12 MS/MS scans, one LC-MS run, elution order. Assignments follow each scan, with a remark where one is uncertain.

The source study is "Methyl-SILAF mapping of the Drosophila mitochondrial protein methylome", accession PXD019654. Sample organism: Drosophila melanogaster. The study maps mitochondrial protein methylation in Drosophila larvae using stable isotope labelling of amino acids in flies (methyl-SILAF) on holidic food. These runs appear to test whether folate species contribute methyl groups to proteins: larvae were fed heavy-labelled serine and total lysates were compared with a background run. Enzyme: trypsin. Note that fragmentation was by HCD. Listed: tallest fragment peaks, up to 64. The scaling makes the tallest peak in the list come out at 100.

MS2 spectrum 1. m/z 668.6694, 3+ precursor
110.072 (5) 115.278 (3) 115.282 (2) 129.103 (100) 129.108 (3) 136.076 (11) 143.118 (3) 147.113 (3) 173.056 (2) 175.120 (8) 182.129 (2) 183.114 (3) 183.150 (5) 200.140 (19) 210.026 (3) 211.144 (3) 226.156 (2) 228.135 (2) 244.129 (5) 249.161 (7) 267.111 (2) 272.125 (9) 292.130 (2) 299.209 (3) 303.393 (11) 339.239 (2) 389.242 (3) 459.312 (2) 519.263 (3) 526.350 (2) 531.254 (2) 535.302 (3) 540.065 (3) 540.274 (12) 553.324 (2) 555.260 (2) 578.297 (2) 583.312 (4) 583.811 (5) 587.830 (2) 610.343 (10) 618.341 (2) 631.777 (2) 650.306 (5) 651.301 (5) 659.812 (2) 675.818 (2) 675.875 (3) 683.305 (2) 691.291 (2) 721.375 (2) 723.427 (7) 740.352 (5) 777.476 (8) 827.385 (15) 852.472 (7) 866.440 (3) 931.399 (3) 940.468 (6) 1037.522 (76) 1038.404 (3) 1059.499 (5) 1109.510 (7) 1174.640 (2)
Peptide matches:
1. DGVYQHEHGKELGGHAIR via the M+1 peak (fairly high, 90%)
Calculated monoisotopic mass: 2001.9769 Da
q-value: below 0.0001
Fragment annotation: 136.076 [imm. Y]; 610.343 [y6]; 272.125 [b3]; 175.120 [y1]; 852.472 [y8]; 723.427 [y7]; 110.072 [imm. H]; 244.129 [a3]; 866.440 [y15 2+]; 173.056 [b2]; 631.777 [b11-H2O 2+]; 1174.640 [y11]; 553.324 [y5]; 587.830 [y11 2+]

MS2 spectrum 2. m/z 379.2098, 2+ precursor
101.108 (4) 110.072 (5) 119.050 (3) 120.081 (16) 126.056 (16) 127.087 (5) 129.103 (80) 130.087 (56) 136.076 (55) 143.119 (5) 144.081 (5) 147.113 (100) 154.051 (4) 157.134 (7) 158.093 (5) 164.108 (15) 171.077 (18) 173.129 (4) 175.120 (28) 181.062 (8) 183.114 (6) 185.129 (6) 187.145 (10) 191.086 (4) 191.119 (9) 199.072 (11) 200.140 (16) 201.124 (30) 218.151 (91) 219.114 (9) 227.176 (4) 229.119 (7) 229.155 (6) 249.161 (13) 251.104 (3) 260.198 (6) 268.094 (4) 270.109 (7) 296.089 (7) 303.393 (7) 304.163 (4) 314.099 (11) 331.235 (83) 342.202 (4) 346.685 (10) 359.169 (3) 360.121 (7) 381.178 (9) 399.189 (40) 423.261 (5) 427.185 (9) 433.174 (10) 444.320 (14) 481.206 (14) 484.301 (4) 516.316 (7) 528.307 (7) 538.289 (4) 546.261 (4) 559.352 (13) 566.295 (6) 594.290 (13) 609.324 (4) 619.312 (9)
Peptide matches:
1. E[Dehydrated]SDILAK (low, 50%)
2. ES[Dehydrated]DILAK (low, 40%)
Positional isomers that this scan does not fully resolve.
Fragment annotation for the leading candidate: 147.113 [y1]; 218.151 [y2]; 331.235 [y3]; 129.103 [y1-H2O]; 130.087 [y1-NH3]; 399.189 [a4]; 201.124 [y2-NH3]; 171.077 [a2]; 200.140 [y2-H2O]; 444.320 [y4]; 559.352 [y5]; 199.072 [b2]; 314.099 [b3]; 427.185 [b4]; 181.062 [b2-H2O]; 157.134 [internal LA-CO]; 229.119 [internal DI]; 296.089 [b3-H2O]; 185.129 [internal LA]; 227.176 [internal IL]; 101.108 [imm. K]; 342.202 [internal DIL]

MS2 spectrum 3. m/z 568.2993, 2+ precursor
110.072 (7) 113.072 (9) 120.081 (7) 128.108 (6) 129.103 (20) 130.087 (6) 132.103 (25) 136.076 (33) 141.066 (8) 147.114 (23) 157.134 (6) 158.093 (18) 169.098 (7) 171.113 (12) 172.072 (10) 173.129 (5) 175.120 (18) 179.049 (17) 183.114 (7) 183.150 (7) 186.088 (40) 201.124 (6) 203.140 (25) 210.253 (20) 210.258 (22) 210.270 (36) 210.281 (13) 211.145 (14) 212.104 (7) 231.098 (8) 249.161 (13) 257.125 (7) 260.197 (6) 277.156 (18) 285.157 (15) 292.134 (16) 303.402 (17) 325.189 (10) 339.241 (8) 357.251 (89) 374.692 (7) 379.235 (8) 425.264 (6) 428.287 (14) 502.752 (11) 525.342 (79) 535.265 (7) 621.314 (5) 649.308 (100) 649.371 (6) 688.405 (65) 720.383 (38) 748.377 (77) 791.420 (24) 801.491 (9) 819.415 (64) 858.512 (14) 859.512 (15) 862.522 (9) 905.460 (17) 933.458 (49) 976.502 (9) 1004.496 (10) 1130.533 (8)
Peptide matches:
1. RNYTNVANAL (high, 99%)
Calculated monoisotopic mass: 1134.5782 Da
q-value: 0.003
Fragment annotation: 649.308 [b5]; 748.377 [b6]; 819.415 [b7]; 933.458 [b8]; 720.383 [a6]; 136.076 [imm. Y]; 132.103 [y1]; 203.140 [y2]; 791.420 [a7]; 905.460 [a8]; 285.157 [internal NVA]; 502.752 [b9 2+]; 1004.496 [b9]; 976.502 [a9]; 535.265 [b4]; 374.692 [b6 2+]; 257.125 [internal ANA]; 621.314 [a5]

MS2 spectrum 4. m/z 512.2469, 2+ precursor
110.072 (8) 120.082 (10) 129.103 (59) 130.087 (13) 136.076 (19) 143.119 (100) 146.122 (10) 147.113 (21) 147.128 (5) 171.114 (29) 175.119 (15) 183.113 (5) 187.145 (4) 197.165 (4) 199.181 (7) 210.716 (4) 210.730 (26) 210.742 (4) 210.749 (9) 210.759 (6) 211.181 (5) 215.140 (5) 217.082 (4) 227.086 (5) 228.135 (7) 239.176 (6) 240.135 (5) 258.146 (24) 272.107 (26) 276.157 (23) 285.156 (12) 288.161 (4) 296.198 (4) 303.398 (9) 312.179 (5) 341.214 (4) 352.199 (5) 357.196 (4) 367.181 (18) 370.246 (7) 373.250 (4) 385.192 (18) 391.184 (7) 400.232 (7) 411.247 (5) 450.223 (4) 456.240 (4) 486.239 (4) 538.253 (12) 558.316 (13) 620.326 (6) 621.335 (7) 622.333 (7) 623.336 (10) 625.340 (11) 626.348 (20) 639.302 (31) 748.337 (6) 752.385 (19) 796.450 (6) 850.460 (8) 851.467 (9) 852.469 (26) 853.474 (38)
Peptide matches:
1. C[Pyro-carbamidomethyl]KLTFDEK (medium, 75%)
Fragment annotation: 129.103 [y1-H2O]; 639.302 [y5]; 272.107 [b2]; 258.146 [y2-H2O]; 276.157 [y2]; 147.113 [y1]; 752.385 [y6]; 367.181 [b3-H2O]; 385.192 [b3]; 130.087 [y1-NH3]; 538.253 [y4]; 120.082 [imm. F]; 391.184 [y3]; 748.337 [b6]; 486.239 [b4]; 357.196 [a3]

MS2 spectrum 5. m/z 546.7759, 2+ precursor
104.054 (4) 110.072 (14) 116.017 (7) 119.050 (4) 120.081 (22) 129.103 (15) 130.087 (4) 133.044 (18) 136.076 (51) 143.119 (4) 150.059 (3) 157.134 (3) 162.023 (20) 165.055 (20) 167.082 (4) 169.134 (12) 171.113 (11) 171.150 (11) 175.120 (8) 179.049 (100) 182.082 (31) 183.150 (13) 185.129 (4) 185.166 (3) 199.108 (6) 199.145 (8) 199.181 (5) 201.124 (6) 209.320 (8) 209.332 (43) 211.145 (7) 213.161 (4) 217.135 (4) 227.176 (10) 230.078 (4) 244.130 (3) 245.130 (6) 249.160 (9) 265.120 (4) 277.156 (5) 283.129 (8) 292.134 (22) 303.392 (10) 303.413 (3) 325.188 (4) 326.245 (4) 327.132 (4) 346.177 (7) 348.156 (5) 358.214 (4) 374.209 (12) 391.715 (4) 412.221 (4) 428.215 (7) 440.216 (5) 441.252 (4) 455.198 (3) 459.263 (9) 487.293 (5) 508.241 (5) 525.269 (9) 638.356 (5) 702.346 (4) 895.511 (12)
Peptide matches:
1. VVDNPIYLC[Carbamidomethyl] (high, 99%)
Calculated monoisotopic mass: 1091.5321 Da
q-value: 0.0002
Fragment annotation: 179.049 [y1]; 136.076 [imm. Y]; 292.134 [y2]; 133.044 [imm. C(cam)]; 374.209 [internal PIY]; 171.150 [a2]; 525.269 [b5]; 199.145 [b2]; 428.215 [b4]; 638.356 [b6]; 440.216 [internal DNPI]; 487.293 [internal PIYL]; 508.241 [b5-NH3]; 327.132 [internal DNP]; 325.188 [internal NPI]; 455.198 [y3]

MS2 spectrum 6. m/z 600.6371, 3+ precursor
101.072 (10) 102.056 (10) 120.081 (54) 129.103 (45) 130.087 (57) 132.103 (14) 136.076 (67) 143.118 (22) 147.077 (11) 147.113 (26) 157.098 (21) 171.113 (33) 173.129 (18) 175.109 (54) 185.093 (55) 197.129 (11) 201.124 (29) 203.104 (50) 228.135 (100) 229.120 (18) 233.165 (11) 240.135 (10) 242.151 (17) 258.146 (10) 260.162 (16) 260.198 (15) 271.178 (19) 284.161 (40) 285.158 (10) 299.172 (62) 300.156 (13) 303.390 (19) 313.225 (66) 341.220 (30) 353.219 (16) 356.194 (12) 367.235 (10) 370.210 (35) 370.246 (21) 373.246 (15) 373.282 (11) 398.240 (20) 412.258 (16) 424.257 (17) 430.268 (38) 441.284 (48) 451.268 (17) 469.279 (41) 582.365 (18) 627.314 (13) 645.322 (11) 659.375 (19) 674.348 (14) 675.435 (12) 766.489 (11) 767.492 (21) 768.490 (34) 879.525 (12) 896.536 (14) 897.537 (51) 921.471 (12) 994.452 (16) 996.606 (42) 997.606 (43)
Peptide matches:
1. KGN[Deamidated]GTVSYADFADVVQK (medium, 65%)
Fragment annotation: 136.076 [imm. Y]; 130.087 [y1-NH3]; 120.081 [imm. F]; 129.103 [y1-H2O]; 147.113 [y1]; 659.375 [y6]; 994.452 [b10]; 627.314 [b7-H2O]; 921.471 [y8]; 645.322 [b7]; 101.072 [imm. Q]; 258.146 [y2-NH3]

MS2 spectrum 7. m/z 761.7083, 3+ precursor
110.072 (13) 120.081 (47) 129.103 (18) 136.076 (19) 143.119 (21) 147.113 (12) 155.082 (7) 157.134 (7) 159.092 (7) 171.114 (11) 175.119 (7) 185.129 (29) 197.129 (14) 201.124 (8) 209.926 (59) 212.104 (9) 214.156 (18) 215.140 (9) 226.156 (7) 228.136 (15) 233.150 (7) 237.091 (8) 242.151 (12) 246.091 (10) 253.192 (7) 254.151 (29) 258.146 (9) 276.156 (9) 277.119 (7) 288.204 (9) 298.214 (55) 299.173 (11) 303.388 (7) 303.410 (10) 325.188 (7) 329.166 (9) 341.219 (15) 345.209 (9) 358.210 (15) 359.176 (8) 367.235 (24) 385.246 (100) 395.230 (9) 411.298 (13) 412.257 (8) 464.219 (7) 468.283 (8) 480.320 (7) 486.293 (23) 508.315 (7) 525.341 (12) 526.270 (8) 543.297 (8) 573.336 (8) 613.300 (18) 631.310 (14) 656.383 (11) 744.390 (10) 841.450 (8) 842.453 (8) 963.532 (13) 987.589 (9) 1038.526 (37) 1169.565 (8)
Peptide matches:
1. QLGIEESDLQMPHNSDLVEK via the M+1 peak (fairly high, 90%)
Calculated monoisotopic mass: 2281.0896 Da
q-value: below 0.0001
Fragment annotation: 1038.526 [y9]; 129.103 [y1-H2O]; 214.156 [a2]; 110.072 [imm. H]; 242.151 [b2]; 147.113 [y1]; 299.173 [b3]; 395.230 [b4-NH3]; 258.146 [y2-H2O]; 276.156 [y2]; 1169.565 [y10]; 412.257 [b4]

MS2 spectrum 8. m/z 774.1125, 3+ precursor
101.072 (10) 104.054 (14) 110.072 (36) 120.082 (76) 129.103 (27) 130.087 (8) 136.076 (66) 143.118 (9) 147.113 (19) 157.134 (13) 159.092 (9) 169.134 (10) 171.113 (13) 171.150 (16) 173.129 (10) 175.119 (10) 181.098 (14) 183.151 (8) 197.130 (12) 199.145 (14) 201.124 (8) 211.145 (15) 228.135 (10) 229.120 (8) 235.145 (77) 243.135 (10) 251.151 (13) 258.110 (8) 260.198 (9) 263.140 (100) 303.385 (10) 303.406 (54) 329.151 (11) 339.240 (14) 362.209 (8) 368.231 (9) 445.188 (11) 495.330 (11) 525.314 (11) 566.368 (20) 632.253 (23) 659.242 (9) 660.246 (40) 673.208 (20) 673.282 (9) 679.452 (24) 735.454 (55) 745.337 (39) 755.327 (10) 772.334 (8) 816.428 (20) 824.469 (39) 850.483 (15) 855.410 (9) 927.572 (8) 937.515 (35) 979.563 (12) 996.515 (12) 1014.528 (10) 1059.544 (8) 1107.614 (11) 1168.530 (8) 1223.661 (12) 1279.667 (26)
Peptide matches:
1. VYVPLKGVAIGN[Deamidated]GLSDPLHQLK via the M+1 peak (fairly high, 90%)
Calculated monoisotopic mass: 2318.2998 Da
Fragment annotation: 263.140 [b2]; 235.145 [a2]; 136.076 [imm. Y]; 735.454 [y6]; 110.072 [imm. H]; 937.515 [y8]; 129.103 [y1-H2O]; 1279.667 [y12]; 566.368 [internal PLKGVA]; 147.113 [y1]; 850.483 [y7]; 339.240 [internal PLK]; 979.563 [y19 2+]; 1107.614 [y10]; 525.314 [y4]; 495.330 [internal PLKGV]; 101.072 [imm. Q]; 228.135 [internal GVA]; 368.231 [y6 2+]; 260.198 [y2]; 130.087 [y1-NH3]; 927.572 [b9]; 362.209 [b3]

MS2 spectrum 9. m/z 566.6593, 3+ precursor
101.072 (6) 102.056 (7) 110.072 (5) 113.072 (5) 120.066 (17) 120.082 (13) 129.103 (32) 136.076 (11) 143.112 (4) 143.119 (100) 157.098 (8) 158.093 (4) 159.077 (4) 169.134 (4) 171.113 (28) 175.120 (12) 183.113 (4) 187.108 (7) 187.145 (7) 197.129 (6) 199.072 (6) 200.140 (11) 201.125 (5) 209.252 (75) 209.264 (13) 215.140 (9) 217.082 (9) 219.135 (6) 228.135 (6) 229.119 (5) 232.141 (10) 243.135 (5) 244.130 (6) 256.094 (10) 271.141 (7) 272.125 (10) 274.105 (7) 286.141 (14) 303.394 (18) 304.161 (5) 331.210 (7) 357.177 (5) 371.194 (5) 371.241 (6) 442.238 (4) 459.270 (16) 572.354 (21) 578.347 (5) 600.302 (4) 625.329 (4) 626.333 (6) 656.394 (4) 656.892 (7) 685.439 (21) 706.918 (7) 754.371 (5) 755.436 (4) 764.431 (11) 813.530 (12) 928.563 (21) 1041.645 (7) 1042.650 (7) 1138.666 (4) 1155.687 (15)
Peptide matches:
1. GLDTGVNLDKLIQVGR (high, 99%)
Calculated monoisotopic mass: 1696.9472 Da
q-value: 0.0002
Fragment annotation: 143.119 [a2]; 129.103 [internal GV-CO]; 171.113 [b2]; 572.354 [y5]; 685.439 [y6]; 928.563 [y8]; 459.270 [y4]; 1155.687 [y10]; 286.141 [b3]; 813.530 [y7]; 175.120 [y1]; 200.140 [internal NL-CO]; 764.431 [y14 2+]; 256.094 [internal DTG-H2O]; 232.141 [y2]; 217.082 [internal DT]; 157.098 [internal GV]; 271.141 [internal GVN]; 706.918 [y13 2+]; 331.210 [y3]; 1042.650 [y9 13C]; 274.105 [internal DTG]; 1041.645 [y9]; 199.072 [internal DT-H2O]; 228.135 [internal NL]; 101.072 [imm. Q]; 244.130 [internal DK]; 578.347 [y10 2+]; 201.125 [internal LD-CO]; 229.119 [internal LD]; 159.077 [internal TG]; 656.394 [y12 2+]; 442.238 [y4-NH3]; 1138.666 [y10-NH3]; 158.093 [y1-NH3]

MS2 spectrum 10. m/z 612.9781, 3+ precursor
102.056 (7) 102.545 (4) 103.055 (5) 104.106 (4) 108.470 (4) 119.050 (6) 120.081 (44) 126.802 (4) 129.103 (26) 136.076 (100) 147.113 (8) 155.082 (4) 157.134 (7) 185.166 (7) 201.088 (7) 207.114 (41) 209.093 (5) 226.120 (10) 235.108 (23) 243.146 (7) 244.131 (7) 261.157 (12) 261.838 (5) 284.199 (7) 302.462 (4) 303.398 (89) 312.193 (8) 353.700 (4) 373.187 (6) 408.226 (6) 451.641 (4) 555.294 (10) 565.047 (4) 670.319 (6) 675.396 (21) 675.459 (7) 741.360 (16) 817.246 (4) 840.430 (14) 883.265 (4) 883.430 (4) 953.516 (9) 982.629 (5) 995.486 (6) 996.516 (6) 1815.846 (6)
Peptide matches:
1. YAEEFNKLVADFFNK via the M+2 peak (high, 99%)
Calculated monoisotopic mass: 1833.8938 Da
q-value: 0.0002
Fragment annotation: 136.076 [imm. Y]; 120.081 [imm. F]; 207.114 [a2]; 129.103 [y1-H2O]; 235.108 [b2]; 741.360 [y6]; 840.430 [y7]; 261.157 [y2]; 555.294 [y4]; 953.516 [y8]; 147.113 [y1]; 244.131 [y2-NH3]; 243.146 [y2-H2O]; 102.056 [imm. E]; 201.088 [internal AE]; 284.199 [internal LVA]; 670.319 [y5]; 995.486 [b8]; 408.226 [y3]

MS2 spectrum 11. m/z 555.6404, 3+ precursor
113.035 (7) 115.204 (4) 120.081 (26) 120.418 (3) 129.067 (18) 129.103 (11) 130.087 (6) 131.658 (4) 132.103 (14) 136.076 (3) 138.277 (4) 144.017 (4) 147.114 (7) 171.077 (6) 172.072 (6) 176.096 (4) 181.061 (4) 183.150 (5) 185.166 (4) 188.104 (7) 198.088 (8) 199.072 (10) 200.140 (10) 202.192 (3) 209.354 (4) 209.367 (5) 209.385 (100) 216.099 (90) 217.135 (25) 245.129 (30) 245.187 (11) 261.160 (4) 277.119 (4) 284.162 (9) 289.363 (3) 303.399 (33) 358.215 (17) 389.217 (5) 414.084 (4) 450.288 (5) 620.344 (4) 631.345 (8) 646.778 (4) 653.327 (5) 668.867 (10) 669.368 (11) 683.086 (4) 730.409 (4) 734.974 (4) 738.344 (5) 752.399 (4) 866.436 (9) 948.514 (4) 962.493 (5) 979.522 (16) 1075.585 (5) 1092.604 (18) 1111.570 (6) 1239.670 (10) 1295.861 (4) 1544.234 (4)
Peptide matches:
1. TNIPFLLNVLENQK plus a sodium ion in place of a proton (+21.982 Da), site not determined (fairly high, 90%)
Fragment annotation: 216.099 [b2]; 120.081 [imm. F]; 1092.604 [y9]; 358.215 [internal IPF]; 979.522 [y8]; 129.103 [y1-H2O]; 669.368 [b6-NH3]; 668.867 [y11 2+]; 199.072 [b2-NH3]; 1239.670 [y10]; 866.436 [y7]; 198.088 [b2-H2O]; 188.104 [a2]; 147.114 [y1]; 130.087 [y1-NH3]; 389.217 [y3]; 653.327 [y5]; 962.493 [y8-NH3]; 1075.585 [y9-NH3]; 620.344 [y10 2+]; 752.399 [y6]

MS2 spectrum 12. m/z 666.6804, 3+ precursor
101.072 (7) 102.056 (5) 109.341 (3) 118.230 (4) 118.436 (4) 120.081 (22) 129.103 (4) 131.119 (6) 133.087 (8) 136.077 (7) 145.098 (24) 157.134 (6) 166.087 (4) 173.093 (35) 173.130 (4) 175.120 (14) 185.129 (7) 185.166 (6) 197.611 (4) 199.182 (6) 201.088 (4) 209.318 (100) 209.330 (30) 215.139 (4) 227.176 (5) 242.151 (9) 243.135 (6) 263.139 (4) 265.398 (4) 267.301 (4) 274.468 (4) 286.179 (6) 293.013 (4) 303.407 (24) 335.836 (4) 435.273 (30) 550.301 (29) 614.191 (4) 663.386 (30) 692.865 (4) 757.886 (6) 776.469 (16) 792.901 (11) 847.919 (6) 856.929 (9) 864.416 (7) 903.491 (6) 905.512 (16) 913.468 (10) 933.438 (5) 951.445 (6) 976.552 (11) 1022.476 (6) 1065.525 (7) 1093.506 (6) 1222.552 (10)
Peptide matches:
1. TAIQAEIDSAAELIDFIR, carrying a sodium ion in place of a proton (+21.982 Da) at an undetermined site (fairly high, 90%)
Fragment annotation: 173.093 [b2]; 435.273 [y3]; 663.386 [y5]; 550.301 [y4]; 145.098 [a2]; 120.081 [imm. F]; 905.512 [y7]; 776.469 [y6]; 175.120 [y1]; 792.901 [y14 2+]; 976.552 [y8]; 913.468 [y16 2+]; 1222.552 [b12]; 242.151 [internal IQ]; 856.929 [y15 2+]; 101.072 [imm. Q]; 864.416 [b8]; 1065.525 [a11]; 185.129 [internal AI]; 199.182 [internal LI-CO]; 847.919 [y15-H2O 2+]; 1093.506 [b11]; 1022.476 [b10]; 951.445 [b9]; 243.135 [internal EI]; 157.134 [internal AI-CO]; 286.179 [b3]; 933.438 [b9-H2O]; 227.176 [internal LI]; 102.056 [imm. E]; 215.139 [internal EI-CO]; 201.088 [internal AE]; 692.865 [y12 2+]